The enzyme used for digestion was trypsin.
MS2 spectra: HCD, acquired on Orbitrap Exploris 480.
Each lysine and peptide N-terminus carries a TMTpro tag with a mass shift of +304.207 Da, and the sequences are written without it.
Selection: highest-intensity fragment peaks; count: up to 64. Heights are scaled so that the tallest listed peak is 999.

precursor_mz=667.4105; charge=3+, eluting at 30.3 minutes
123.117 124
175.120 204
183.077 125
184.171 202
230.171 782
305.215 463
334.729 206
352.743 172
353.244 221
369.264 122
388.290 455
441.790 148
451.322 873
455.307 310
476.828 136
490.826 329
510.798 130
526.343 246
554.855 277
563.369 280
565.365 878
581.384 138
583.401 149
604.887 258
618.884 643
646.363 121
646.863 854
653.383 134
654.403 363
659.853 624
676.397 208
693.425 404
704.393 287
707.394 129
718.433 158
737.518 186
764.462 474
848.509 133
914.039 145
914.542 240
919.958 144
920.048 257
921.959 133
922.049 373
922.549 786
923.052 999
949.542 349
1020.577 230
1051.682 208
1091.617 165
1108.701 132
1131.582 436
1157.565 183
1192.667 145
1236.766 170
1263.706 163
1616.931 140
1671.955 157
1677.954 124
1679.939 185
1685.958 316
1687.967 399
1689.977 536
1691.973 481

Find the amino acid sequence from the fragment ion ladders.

The neutral mass of the precursor (m/z 667.4105, 3+) is 1999.210 Da.

y-ion series, C-terminus onward, starting at 19.018 (water plus a proton):
y1 451.322: +432.304 = K(+304.21)
y2 565.365: +114.043 = N
y3 693.425: +128.060 = Q
y4 764.462: +71.037 = A
y6 949.542: +185.080 = tentatively A + N, or G + Q, order unknown
y7 1020.577: +71.035 = A
y8 1091.617: +71.040 = A
y9 1192.667: +101.050 = T
y10 1263.706: +71.039 = A
From: last y ion; to: whole peptide (MH+); difference: 736.51 = K(+304.21) with the terminal +304.21

b-ion series, N-terminus onward, starting at 1.007 (a proton):
b1 737.518: +736.511 = K(+304.21) with the terminal +304.21
b? 1051.682: +314.164 = a stretch of undetermined residues
b? 1108.701: +57.019 = G
b? 1236.766: +128.065 = Q

The peptide assignment is KATAAGQAQNK, for which the calculated mass is 1999.200 Da.

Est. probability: 99%
Interpreted peaks: 305.215 -> tag ion, 369.264 -> b1^2, 451.322 -> y1, 455.307 -> b3^2, 490.826 -> b4^2, 510.798 -> y7^2, 526.343 -> b5^2, 554.855 -> b6^2, 565.365 -> y2, 618.884 -> b7^2, 654.403 -> b8^2, 676.397 -> y3-NH3, 693.425 -> y3, 718.433 -> b9^2, 737.518 -> b1, 764.462 -> y4, 949.542 -> y6, 1020.577 -> y7, 1051.682 -> b5, 1091.617 -> y8, 1108.701 -> b6, 1192.667 -> y9, 1236.766 -> b7, 1263.706 -> y10